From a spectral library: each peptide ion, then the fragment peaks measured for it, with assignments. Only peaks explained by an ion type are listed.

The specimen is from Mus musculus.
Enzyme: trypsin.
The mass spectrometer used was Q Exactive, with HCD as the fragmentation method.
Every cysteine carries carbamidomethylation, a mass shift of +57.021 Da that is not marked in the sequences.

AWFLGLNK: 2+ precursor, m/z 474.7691
84.081 11 imm K-NH3
86.097 100 imm L/I
120.080 53 imm F
129.102 30 y1-H2O
147.112 12 y1
159.091 14 imm W
230.128 55 a2
244.128 9 y2-NH3
258.122 61 b2
261.155 40 y2
318.180 19 internal-FLG
431.259 40 y4
544.343 29 y5
691.410 54 y6
Posterior probability: 99%

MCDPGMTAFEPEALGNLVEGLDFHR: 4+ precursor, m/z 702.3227
199.107 22 internal-EP-CO
227.102 45 internal-EP
277.117 32 internal-FE
285.154 15 internal-LGN
298.138 56 internal-PEA
407.104 16 b3
411.223 15 internal-PEAL
459.246 40 y3
561.177 26 b5
574.270 26 y4
582.286 26 internal-PEALGN
692.215 30 b6
744.376 64 y6
775.257 29 b7-H2O
793.263 30 b7
833.926 50 y15²⁺
846.288 23 b8-H2O
864.300 57 b8
873.418 100 y7
972.486 65 y8
1085.575 19 y9
1199.615 17 y10
1256.633 66 y11
1369.717 23 y12
1440.744 15 y13
Posterior probability: 99%

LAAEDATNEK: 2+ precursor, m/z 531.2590
74.060 3 imm T
84.044 8 imm E-H2O
84.081 22 imm K-NH3
86.096 100 imm L/I
88.039 3 imm D
102.055 8 imm E
129.102 31 y1-H2O
130.086 9 y1-NH3
143.081 4 internal-AA
147.112 14 y1
157.132 48 a2
173.091 8 internal-AT
185.127 52 b2
201.085 9 internal-AE
216.097 3 internal-TN
256.164 9 b3
258.142 4 y2-H2O
390.195 4 y3
491.245 12 y4
562.279 15 y5
677.306 22 y6
788.333 3 y7-H2O
806.347 14 y7
877.382 43 y8
948.413 14 y9
Posterior probability: 99%

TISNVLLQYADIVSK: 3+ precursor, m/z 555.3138
129.102 22 y1-H2O
130.086 14 y1-NH3
136.075 49 imm Y
147.112 22 y1
187.143 100 a2
199.179 30 internal-LL-CO
201.122 14 internal-IS
202.081 42 internal-SN
213.158 12 internal-VL
215.138 25 b2
227.174 33 internal-LL
234.143 36 y2
242.148 15 internal-LQ
300.153 13 internal-ADI
301.149 36 internal-SNV
333.211 28 y3
350.132 21 internal-YAD
398.199 12 b4-H2O
414.232 16 internal-ISNV
416.212 13 b4
446.296 15 y4
497.270 26 b5-H2O
515.279 39 b5
561.322 26 y5
610.352 16 b6-H2O
628.360 14 b6
632.356 43 y6
795.420 51 y7
906.449 24 y8-NH3
923.478 18 y8
1036.562 16 y9
Posterior probability: 99%